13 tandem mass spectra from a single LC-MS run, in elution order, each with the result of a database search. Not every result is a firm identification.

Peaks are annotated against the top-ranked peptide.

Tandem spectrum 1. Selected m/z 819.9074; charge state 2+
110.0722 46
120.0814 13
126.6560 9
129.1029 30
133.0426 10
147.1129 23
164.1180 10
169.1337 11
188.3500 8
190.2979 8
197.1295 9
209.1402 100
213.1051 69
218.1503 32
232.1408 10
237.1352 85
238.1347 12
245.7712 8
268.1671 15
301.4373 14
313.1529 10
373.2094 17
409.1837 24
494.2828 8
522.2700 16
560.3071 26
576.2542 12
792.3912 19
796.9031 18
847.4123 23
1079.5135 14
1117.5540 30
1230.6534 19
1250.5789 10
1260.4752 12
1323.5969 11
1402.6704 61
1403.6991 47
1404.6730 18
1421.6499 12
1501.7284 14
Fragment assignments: 147.1129: y1 +K, 218.1503: y2 +A, 560.3071: y6, 847.4123: y9 +TAD, 1117.5540: y12 +GNV, 1230.6534: y13 +L, 1402.6704: y15 +GD, 1501.7284: y16 +V, 237.1352: b2 +HV, 409.1837: b4 +GD, 522.2700: b5 +L, 792.3912: b8 +GNV, 1079.5135: b11 +TAD, 1421.6499: b15, 129.1029: y1-H2O, 209.1402: a2, 110.0722: immonium H
Candidate: HVGDLGNVTADAS[Formyl]GVAK 85%; else something unlisted 15%
From protein: Superoxide dismutase [Cu-Zn] (sod1, O73872)
Stretches of unproven order: G3-D4, G6-V8, T9-D11, A12-V15

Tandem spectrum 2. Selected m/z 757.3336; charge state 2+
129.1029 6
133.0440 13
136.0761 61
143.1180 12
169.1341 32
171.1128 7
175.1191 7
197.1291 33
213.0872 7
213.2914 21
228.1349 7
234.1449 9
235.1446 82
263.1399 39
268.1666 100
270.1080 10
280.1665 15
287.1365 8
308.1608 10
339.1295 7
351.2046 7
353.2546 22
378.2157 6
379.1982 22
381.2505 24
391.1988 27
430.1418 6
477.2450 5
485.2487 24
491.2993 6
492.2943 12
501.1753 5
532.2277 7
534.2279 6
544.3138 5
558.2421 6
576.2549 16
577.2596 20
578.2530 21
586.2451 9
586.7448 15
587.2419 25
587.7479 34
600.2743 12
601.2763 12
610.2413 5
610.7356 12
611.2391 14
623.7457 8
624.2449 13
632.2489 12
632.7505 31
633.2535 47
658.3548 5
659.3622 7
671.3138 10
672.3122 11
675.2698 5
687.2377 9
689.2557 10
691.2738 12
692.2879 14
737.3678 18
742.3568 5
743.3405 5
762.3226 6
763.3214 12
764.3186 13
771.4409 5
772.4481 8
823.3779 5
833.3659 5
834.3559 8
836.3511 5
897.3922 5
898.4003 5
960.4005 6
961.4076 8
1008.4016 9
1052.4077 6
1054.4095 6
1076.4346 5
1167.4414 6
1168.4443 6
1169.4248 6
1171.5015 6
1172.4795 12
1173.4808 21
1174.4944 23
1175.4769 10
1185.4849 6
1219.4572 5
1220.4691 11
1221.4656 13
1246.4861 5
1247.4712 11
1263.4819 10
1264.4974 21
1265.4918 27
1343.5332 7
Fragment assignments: 234.1449: y2 +SK, 477.2450: y4 +GW, 737.3678: y6 +PY, 897.3922: y7 +C[Carbamidomethyl], 1185.4849: y9 +C[Carbamidomethyl]Q, 171.1128: b2 +GI, 228.1349: b3 +G, 129.1029: y1-H2O, 1168.4443: y9-NH3, 1076.4346: b10-H2O, 1263.4819: b11-NH3, 143.1180: a2, 133.0440: immonium C(cam), 136.0761: immonium Y, 898.4003: y7 isotope
Candidate: GIGTC[Carbamidomethyl]QC[Carbamidomethyl]PYGWSK 85%; else something unlisted 15%
Stretches of unproven order: G1-I2, C5-Q6, P8-Y9, G10-W11, S12-K13

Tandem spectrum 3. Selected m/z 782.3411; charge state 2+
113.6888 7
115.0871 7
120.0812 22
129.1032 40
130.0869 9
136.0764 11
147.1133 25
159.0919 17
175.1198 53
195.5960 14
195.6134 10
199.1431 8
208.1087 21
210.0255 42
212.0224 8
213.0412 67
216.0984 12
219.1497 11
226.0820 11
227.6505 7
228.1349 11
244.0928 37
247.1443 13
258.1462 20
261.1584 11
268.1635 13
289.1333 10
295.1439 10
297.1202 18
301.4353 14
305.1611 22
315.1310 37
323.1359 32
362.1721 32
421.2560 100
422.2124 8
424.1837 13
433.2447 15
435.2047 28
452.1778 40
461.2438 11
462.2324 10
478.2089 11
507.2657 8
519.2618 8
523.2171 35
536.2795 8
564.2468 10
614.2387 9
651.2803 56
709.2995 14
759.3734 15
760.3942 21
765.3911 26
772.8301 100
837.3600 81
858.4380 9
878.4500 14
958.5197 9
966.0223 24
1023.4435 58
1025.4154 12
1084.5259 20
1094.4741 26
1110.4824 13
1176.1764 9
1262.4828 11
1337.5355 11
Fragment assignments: 147.1133: y1 +K, 435.2047: y3 +C[Carbamidomethyl]Q, 564.2468: y4 +E, 651.2803: y5 +S, 837.3600: y6 +W, 1023.4435: y7 +W, 1094.4741: y8 +A, 129.1032: y1-H2O, 130.0869: y1-NH3, 258.1462: y2-NH3, 208.1087: b2-H2O, 323.1359: b3-NH3, 452.1778: b4-NH3, 523.2171: b5-NH3, 709.2995: b6-NH3, 772.8301: precursor-H2O 2+, 297.1202: NEA-H2O internal, 315.1310: NEA internal, 159.0919: immonium W
Candidate: QPNEAWWSEC[Carbamidomethyl]QK via the M+1 peak 99%
From protein: CTCK domain-containing protein (muc5.3, A0A8M9QC84)
Stretches of unproven order: Q1-E4, C10-Q11

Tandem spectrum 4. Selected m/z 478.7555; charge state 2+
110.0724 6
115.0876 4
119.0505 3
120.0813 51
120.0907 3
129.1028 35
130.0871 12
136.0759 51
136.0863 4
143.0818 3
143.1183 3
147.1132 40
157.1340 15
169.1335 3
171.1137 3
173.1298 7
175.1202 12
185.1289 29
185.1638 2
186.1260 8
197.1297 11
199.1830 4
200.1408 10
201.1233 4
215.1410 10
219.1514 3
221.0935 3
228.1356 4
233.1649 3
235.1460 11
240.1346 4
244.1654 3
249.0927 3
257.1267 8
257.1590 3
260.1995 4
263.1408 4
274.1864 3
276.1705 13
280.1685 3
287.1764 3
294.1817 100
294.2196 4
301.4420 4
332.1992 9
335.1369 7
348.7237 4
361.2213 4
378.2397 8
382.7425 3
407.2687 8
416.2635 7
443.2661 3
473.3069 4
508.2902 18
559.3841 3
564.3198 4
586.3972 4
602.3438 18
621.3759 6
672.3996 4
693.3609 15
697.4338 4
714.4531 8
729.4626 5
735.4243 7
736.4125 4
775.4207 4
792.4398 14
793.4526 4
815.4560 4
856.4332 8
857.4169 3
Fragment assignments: 175.1202: y1 +R, 274.1864: y2 +V, 361.2213: y3 +S, 508.2902: y4 +F, 621.3759: y5 +I, 735.4243: y6 +N, 792.4398: y7 +G, 221.0935: b2 +YG, 335.1369: b3 +N, 257.1590: y2-NH3, 775.4207: y7-NH3, 120.0813: immonium F, 136.0759: immonium Y
Candidate: YGNIFSVR via the M+1 peak 95%
From protein: Cytochrome P450 2AD6 (cyp2ad6, Q5TZ81)
Stretches of unproven order: none

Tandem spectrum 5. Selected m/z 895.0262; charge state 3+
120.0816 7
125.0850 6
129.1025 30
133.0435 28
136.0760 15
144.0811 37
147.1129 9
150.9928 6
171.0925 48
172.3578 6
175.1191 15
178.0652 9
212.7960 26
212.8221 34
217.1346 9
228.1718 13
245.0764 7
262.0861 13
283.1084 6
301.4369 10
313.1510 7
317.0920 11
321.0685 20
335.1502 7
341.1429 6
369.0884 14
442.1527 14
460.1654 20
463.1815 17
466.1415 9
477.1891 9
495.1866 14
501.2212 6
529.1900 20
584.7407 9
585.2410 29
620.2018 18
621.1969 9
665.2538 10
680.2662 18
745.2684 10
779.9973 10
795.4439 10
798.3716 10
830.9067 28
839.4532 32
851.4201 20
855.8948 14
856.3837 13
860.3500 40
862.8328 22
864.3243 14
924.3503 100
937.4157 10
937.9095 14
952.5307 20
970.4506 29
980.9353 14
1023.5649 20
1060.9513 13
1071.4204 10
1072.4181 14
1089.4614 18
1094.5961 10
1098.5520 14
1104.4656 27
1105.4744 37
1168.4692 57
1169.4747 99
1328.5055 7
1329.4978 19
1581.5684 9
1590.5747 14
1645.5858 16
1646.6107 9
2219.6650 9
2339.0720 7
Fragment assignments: 147.1129: y1 +K, 970.4506: y8, 1098.5520: y9 +K, 798.3716: y13 2+, 855.8948: y14 2+ +N[Deamidated], 937.4157: y15 2+ +Y, 980.9353: y16 2+ +S, 1060.9513: y17 2+ +C[Carbamidomethyl], 1089.4614: y18 2+ +G, 1169.4747: y19 2+ +C[Carbamidomethyl], 245.0764: b2 +ED, 129.1025: y1-H2O, 856.3837: y7-NH3, 120.0816: immonium F, 133.0435: immonium C(cam), 136.0760: immonium Y, 937.9095: y15 2+ isotope
Candidate: EDTC[Carbamidomethyl]GC[Carbamidomethyl]SYN[Deamidated]GNYYKPGEEFYTK 90%
From protein: Zonadhesin, like isoform X1 (zanl, A0AC58FX22)
Stretches of unproven order: E1-D2, G10-Y13, P15-T21

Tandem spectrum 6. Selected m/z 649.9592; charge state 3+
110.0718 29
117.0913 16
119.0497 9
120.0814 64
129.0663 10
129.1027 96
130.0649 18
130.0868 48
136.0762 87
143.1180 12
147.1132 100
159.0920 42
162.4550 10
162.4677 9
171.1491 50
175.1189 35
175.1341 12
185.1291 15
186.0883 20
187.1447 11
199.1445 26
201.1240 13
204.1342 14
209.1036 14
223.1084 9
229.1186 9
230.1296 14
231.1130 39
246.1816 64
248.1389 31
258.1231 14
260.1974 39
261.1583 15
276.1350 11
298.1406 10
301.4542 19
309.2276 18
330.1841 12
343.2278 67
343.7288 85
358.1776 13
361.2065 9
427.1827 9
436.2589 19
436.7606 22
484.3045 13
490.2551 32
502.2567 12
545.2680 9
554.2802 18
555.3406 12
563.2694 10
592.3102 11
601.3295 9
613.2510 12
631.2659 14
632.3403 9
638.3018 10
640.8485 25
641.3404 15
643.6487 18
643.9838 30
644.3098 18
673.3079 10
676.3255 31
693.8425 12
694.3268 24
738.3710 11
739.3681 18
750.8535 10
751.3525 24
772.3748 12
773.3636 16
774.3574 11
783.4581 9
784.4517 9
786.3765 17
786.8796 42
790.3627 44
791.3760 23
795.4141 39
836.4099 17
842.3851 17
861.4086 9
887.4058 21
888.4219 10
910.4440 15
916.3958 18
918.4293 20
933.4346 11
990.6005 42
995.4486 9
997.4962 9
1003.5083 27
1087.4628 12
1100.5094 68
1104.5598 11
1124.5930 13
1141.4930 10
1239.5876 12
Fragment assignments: 147.1132: y1 +K, 260.1974: y2 +I, 490.2551: y4 +N[Deamidated]D, 676.3255: y5 +W, 790.3627: y6 +N, 861.4086: y7 +A, 918.4293: y8 +G, 631.2659: b5, 916.3958: b8 +LGD, 1087.4628: b10 +NG, 129.1027: y1-H2O, 130.0868: y1-NH3, 772.3748: y6-H2O, 613.2510: b5-H2O, 223.1084: a2, 110.0718: immonium H, 136.0762: immonium Y, 159.0920: immonium W
Candidate: YSGHWLGDNGANWN[Deamidated]DIK 95%
From protein: Sucrase-isomaltase, intestinal (si, A0AC58HWA7)
Stretches of unproven order: Y1-W5, L6-D8, N14-D15

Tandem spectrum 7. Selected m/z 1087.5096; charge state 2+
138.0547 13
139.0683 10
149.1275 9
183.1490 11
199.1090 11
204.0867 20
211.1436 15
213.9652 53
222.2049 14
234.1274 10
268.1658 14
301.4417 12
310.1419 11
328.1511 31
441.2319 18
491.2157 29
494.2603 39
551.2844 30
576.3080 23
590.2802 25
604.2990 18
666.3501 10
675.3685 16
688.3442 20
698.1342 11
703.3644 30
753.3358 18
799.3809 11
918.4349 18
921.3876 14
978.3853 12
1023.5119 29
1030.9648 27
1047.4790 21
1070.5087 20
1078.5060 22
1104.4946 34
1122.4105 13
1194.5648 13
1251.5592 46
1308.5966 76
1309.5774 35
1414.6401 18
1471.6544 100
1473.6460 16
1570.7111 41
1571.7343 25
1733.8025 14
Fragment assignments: 494.2603: y4, 688.3442: y5 +H[Carbamidomethyl], 918.4349: y7 +TE, 1047.4790: y8 +E, 1104.4946: y9 +G, 1251.5592: y10 +F, 1308.5966: y11 +G, 1471.6544: y12 +Y, 1570.7111: y13 +V, 1733.8025: y14 +Y, 1030.9648: y17 2+ +PTE, 211.1436: b2 +LP, 441.2319: b4 +TE, 604.2990: b5 +Y, 703.3644: b6 +V, 1070.5087: b9 +YGF, 799.3809: y6-H2O, 183.1490: a2, 675.3685: a6, 1078.5060: precursor-H2O 2+, 199.1090: PT internal, 310.1419: PTE-H2O internal, 328.1511: PTE internal, 491.2157: PTEY internal, 590.2802: PTEYV internal
Candidate: LPTEYVYGFGETEH[Carbamidomethyl]PSYK 75%; else something unlisted 25%

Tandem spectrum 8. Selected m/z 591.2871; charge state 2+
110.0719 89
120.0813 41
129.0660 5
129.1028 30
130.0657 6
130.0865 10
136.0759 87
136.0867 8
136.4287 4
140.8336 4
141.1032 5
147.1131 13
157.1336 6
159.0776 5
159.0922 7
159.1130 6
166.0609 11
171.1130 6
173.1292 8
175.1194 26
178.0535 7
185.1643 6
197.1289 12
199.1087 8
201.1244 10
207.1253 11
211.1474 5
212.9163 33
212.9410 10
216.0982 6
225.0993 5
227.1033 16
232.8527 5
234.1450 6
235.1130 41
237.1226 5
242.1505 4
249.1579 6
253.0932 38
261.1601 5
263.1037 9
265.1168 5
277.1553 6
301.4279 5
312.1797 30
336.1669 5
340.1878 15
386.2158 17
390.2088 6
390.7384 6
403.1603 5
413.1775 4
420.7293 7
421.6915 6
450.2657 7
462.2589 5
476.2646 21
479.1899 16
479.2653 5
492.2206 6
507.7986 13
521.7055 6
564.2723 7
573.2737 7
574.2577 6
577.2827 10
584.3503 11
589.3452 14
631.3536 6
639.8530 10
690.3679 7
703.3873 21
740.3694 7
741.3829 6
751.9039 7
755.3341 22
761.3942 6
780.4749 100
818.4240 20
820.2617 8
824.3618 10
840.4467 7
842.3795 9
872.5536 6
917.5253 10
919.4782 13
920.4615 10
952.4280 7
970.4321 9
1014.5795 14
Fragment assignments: 147.1131: y1 +K, 234.1450: y2 +S, 462.2589: y4 +DI, 577.2827: y5 +D, 690.3679: y6 +L, 761.3942: y7 +A, 818.4240: y8 +G, 919.4782: y9 +T, 263.1037: b2 +DF, 129.1028: y1-H2O, 130.0865: y1-NH3, 403.1603: b4-H2O, 120.0813: immonium F
Candidate: DFTGALDDISK 90%
From protein: Aspartate aminotransferase (got2b, Q7ZWF5)
Stretches of unproven order: D1-F2, D8-I9

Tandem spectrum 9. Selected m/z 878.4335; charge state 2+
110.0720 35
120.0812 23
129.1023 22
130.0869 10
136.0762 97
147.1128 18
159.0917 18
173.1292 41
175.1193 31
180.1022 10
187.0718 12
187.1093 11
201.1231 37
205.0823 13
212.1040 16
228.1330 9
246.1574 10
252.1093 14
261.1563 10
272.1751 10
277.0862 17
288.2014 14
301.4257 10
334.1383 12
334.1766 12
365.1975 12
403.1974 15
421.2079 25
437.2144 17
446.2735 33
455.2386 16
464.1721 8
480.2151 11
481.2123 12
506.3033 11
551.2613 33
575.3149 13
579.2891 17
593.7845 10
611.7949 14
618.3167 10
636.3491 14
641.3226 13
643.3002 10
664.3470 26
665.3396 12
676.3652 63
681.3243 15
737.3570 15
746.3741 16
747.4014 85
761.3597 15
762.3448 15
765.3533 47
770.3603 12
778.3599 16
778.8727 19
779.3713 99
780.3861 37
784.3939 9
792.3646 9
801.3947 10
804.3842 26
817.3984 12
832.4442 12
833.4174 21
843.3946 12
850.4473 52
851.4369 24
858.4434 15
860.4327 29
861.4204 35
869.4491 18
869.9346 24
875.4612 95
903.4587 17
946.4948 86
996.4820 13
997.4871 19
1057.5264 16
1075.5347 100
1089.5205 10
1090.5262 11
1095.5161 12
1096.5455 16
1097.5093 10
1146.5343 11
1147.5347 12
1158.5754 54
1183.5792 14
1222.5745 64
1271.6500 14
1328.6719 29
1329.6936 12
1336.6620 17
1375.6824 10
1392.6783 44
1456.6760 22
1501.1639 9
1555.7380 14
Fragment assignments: 175.1193: y1 +R, 288.2014: y2 +L, 446.2735: y4 +SA, 575.3149: y5 +E, 676.3652: y6 +T, 747.4014: y7 +A, 875.4612: y8 +Q, 946.4948: y9 +A, 1075.5347: y10 +E, 1222.5745: y11 +M[Oxidation], 611.7949: y11 2+, 1392.6783: y13 +GL, 1555.7380: y14 +Y, 201.1231: b2 +SL, 421.2079: b4 +YG, 681.3243: b6 +LM[Oxidation], 858.4434: y8-NH3, 1057.5264: y10-H2O, 1158.5754: y11-CH4SO, 1271.6500: y12-CH4SO, 1328.6719: y13-CH4SO, 403.1974: b4-H2O, 746.3741: b7-CH4SO, 792.3646: b7-H2O, 173.1292: a2, 277.0862: M[Oxidation]E internal, 334.1766: LYG internal, 481.2123: YGLM[Oxidation] internal, 136.0762: immonium Y
Candidate: SLYGLM[Oxidation]EAQATESALR 99%
From protein: Lysosomal alpha-glucosidase isoform X1 (gaa2, A0A8M3AXU8)
Stretches of unproven order: S1-L2, S13-A14

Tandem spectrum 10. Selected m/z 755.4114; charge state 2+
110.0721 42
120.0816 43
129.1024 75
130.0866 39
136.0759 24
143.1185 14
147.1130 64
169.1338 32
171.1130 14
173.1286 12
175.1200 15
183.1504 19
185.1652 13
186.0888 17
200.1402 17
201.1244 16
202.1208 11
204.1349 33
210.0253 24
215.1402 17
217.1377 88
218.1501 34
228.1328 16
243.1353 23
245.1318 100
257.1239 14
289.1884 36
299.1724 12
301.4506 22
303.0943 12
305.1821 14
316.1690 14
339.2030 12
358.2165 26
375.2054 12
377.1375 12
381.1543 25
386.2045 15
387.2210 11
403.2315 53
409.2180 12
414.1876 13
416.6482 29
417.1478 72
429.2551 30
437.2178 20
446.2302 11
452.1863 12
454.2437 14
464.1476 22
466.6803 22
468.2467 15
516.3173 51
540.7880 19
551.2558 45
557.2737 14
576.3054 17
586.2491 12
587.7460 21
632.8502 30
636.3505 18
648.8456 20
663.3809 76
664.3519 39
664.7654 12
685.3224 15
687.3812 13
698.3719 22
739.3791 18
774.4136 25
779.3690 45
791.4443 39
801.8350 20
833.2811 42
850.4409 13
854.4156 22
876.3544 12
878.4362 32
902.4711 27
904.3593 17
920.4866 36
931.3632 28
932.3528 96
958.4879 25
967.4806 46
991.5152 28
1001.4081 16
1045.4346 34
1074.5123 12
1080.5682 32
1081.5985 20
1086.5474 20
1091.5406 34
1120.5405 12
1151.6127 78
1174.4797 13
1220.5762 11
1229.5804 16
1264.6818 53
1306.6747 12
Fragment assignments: 147.1130: y1 +K, 204.1349: y2 +G, 305.1821: y3 +T, 468.2467: y4 +Y, 739.3791: y6 +RD, 967.4806: y8 +LD, 1080.5682: y9 +L, 540.7880: y9 2+, 1151.6127: y10 +A, 576.3054: y10 2+, 1264.6818: y11 +I, 632.8502: y11 2+, 698.3719: y12 2+ +M, 245.1318: b2 +IM, 358.2165: b3 +I, 429.2551: b4 +A, 129.1024: y1-H2O, 130.0866: y1-NH3, 217.1377: a2, 316.1690: MIA internal, 136.0759: immonium Y
Candidate: IMIALLDRDYTGK via the M+1 peak 99%
From protein: Uncharacterized protein LOC449543 (gca, Q63ZW0)
Stretches of unproven order: L6-D7, R8-D9

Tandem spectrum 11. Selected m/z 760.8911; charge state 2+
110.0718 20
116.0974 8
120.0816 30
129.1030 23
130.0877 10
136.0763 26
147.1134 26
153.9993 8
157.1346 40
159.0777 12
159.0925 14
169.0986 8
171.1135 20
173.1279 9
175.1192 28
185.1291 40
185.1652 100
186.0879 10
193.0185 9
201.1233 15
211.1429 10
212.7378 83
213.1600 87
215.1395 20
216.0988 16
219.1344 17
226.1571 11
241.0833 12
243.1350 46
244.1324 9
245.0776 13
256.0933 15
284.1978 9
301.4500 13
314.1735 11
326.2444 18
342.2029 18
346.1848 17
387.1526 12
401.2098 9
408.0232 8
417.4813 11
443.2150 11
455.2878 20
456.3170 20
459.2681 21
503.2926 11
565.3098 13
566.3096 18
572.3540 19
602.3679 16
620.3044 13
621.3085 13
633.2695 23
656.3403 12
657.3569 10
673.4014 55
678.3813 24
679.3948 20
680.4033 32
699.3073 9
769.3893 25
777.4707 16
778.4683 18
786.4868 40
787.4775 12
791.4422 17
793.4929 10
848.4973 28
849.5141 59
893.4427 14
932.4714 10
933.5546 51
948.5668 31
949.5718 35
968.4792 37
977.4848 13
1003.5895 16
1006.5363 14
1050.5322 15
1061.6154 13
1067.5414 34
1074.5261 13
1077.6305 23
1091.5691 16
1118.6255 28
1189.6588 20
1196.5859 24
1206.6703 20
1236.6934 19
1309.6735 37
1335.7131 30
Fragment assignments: 175.1192: y1 +R, 346.1848: y3 +GN, 459.2681: y4 +L, 572.3540: y5 +I, 673.4014: y6 +T, 786.4868: y7 +I, 933.5546: y8 +F, 1061.6154: y9 +Q, 1118.6255: y10 +G, 159.0777: b2 +GT, 256.0933: b3-H2O, 120.0816: immonium F
Candidate: GTDEGQFITILGNR 99%
From protein: Annexin (anxa5b, Q803A1)
Stretches of unproven order: G1-T2, D3-E4, G12-N13

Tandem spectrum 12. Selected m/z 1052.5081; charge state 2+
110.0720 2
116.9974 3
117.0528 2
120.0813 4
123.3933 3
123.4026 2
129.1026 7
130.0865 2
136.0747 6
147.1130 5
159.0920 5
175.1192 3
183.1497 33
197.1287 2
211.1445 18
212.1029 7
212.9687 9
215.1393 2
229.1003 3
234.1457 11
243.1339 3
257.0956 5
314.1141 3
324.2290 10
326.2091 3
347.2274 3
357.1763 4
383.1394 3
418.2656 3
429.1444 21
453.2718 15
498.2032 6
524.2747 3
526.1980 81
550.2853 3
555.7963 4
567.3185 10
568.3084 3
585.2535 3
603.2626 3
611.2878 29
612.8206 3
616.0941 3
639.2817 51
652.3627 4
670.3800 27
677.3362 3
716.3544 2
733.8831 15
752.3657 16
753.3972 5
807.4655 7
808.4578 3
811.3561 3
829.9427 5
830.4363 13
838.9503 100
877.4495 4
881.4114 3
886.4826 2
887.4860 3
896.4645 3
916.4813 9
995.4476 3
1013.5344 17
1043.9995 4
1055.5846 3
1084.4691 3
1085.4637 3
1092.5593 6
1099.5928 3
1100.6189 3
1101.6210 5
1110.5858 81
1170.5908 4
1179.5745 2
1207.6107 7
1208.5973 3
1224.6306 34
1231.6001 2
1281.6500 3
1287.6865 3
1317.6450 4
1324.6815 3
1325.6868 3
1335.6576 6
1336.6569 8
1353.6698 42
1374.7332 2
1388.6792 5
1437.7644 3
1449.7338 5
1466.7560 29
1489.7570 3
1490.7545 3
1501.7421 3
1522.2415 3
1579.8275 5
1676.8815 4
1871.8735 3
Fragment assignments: 147.1130: y1 +K, 234.1457: y2 +S, 347.2274: y3 +L, 418.2656: y4 +A, 807.4655: y7 +P[Oxidation]YL, 1055.5846: y9 +TF, 1170.5908: y10 +D, 1317.6450: y11 +M[Oxidation], 1388.6792: y12 +A, 1501.7421: y13 +L, 603.2626: b6, 716.3544: b7 +L, 129.1026: y1-H2O, 130.0865: y1-NH3, 1324.6815: y12-CH4SO, 1437.7644: y13-CH4SO, 585.2535: b6-H2O, 1043.9995: precursor-NH3 2+, 120.0813: immonium F, 136.0747: immonium Y, 1325.6868: y12-CH4SO isotope
Candidate: TGEESVLAM[Oxidation]DTFP[Oxidation]YLALSK 40%; else something unlisted 60%

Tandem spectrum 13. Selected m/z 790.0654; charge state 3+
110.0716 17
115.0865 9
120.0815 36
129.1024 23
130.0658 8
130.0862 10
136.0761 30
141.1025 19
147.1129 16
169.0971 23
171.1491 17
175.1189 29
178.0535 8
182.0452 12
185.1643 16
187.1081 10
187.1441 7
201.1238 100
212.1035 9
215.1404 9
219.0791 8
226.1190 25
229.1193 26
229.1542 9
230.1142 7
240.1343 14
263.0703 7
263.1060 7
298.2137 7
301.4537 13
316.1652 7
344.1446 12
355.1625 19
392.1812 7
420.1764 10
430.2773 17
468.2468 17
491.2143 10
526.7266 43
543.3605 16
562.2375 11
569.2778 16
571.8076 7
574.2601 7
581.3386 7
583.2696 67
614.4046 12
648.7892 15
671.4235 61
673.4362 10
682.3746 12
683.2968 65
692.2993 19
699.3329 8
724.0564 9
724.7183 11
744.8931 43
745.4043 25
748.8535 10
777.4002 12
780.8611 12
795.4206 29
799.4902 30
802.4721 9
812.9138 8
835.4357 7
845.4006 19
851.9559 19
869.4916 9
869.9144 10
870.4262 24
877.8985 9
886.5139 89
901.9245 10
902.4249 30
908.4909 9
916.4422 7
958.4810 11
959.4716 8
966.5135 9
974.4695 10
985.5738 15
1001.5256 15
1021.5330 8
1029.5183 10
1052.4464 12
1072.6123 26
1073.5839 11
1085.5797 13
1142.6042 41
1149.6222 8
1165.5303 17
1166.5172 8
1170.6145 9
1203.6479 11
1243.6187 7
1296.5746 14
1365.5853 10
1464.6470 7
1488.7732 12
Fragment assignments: 175.1189: y1 +R, 430.2773: y4 +AAL, 543.3605: y5 +I, 614.4046: y6 +A, 671.4235: y7 +G, 799.4902: y8 +Q, 886.5139: y9 +S, 985.5738: y10 +V, 1072.6123: y11 +S, 1203.6479: y12 +M, 835.4357: y16 2+, 420.1764: b3 +[Formyl]-YDL, 491.2143: b4 +A, 1052.4464: b9, 526.7266: b9 2+, 1165.5303: b10 +L, 583.2696: b10 2+, 1296.5746: b11 +M, 648.7892: b11 2+, 692.2993: b12 2+ +S, 877.8985: b16 2+, 869.4916: y9-NH3, 574.2601: b10-H2O 2+, 1365.5853: b12-H2O, 683.2968: b12-H2O 2+, 1464.6470: b13-H2O, 392.1812: a3, 110.0716: immonium H, 136.0761: immonium Y
Candidate: [Formyl]-YDLAAHHSELMSVSQGAIAALR 60%; else something unlisted 40%

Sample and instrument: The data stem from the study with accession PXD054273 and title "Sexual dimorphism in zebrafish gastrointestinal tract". Taxonomy: Danio rerio. Sample details: material: gastrointestinal tract. The peptides result from digestion with trypsin. Acquisition details: instrument Q Exactive HF, fragmentation HCD.